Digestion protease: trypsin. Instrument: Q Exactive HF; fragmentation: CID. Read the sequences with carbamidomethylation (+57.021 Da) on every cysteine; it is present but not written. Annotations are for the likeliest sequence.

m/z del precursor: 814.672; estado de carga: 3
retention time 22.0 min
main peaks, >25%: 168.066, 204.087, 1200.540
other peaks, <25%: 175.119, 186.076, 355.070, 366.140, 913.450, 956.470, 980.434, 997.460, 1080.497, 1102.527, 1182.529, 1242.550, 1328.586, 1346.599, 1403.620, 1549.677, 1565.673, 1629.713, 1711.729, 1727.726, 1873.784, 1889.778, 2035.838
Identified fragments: none made
Best match: no peptide assigned